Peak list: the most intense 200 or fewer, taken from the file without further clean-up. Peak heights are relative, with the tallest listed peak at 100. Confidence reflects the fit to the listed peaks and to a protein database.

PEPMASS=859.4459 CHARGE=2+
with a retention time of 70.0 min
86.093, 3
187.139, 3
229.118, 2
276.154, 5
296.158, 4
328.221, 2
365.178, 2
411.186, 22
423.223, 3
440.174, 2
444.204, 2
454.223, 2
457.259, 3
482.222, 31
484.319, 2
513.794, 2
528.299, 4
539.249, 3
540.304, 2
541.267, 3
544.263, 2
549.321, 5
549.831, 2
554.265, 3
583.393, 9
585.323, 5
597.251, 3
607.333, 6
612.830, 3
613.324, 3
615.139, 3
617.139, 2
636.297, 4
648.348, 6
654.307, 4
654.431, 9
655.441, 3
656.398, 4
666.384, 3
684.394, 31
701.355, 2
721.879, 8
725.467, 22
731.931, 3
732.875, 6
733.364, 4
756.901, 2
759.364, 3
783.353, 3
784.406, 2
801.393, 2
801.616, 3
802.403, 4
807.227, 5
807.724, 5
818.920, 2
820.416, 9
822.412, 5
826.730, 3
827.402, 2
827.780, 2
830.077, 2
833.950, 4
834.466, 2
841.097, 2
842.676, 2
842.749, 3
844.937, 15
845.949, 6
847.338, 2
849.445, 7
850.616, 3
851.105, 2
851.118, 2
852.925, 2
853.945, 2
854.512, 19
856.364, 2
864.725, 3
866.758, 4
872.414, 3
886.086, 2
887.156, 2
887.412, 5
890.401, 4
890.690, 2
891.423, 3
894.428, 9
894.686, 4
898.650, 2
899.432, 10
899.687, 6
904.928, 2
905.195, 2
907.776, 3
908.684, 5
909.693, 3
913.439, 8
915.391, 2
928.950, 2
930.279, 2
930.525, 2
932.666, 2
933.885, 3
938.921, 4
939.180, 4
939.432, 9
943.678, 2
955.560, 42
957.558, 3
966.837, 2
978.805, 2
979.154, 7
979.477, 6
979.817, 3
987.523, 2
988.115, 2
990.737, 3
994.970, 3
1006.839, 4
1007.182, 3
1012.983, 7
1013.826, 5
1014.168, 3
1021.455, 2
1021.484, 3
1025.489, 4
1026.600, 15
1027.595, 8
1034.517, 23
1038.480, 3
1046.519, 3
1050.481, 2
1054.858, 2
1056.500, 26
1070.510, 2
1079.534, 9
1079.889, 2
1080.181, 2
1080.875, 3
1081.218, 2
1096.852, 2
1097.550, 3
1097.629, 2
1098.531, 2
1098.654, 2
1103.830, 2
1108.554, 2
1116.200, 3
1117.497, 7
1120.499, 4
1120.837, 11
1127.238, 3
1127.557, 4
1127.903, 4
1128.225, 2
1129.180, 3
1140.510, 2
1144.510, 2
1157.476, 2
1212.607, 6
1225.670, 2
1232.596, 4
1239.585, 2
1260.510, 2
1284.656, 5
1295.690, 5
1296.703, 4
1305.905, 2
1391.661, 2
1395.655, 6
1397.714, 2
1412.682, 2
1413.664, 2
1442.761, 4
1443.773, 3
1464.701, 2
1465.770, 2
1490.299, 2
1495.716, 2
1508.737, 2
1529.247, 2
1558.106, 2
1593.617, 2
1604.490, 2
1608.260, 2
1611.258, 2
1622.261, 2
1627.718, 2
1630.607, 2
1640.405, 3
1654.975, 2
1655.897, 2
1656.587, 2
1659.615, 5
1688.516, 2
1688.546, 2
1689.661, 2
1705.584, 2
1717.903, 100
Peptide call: TLIEAGVPSENIAFISG
Posterior probability: 0.80
Observed mass: 1716.877 Da
Explained peaks: y3 (276.154) | y4 (423.223) | y6 (607.333) | y10 (1034.517) | b3 (328.221) | b4 (457.259) | b5 (528.299) | b6 (585.323) | b7 (684.394) | b13 (1295.690) | b14 (1442.761) | b7-H2O (666.384) | a7 (656.398) | precursor (1717.903) | b13 13C (1296.703) | b14 13C (1443.773)

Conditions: The sample was prepared from Cuniculiplasma divulgatum. Experimental condition: strain: S5 (JCM 30642T); material: cells; medium: modified DSMZ medium 88. Proteins were cut into peptides with trypsin.